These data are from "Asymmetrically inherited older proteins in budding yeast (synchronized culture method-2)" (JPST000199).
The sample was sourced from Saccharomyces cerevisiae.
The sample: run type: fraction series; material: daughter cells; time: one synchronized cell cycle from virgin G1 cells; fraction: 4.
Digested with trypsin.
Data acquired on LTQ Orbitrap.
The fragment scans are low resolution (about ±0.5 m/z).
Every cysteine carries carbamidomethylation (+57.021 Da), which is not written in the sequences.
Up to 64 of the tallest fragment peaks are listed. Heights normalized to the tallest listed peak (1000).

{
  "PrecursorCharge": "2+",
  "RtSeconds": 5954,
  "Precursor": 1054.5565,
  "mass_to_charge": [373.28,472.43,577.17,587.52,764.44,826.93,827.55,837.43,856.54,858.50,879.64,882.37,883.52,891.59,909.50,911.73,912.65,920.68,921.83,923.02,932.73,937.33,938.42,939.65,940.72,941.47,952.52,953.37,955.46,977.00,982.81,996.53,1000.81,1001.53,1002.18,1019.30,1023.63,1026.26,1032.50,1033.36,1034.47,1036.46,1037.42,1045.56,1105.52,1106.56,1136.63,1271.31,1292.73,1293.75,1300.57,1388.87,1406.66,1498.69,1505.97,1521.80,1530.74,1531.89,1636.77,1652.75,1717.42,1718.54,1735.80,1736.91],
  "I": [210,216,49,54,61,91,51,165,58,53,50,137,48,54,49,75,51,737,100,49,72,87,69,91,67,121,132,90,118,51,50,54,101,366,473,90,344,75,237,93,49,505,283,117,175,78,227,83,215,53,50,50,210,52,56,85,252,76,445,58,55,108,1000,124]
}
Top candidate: INVEFVNGVIADHIDVPEK
Confidence: 99%
Precursor error: +1.6 ppm | Intensity explained: 45% | Bond coverage: 13 of 18 | Source protein: Vacuolar protein sorting-associated protein IST1 (IST1, P53843) | Species: Saccharomyces cerevisiae | Precursor neutral mass: 2107.098 Da | Order not fixed by the main ion series: I1-N2, G8-V9, H13-I14, P17-K19
Peaks accounted for: b16+ 1735.80, b15+ 1636.77, y9+ 1023.63, y10+ 1136.63, y4+ 472.43, y12+ 1292.73, y13+ 1406.66, y3+ 373.28, y7+ 837.43, y8+ 952.52, b16+ isotope 1736.91, y17++ 941.47, b9-NH3+ 955.46, precursor-H2O++ 1045.56, y15++ 826.93, y8+ isotope 953.37, b14+ 1521.80, b8-NH3+ 856.54, y15+ 1652.75, y14+ 1505.97, y16++ 891.59, y5+ 587.52, y12+ isotope 1293.75, y13-H2O+ 1388.87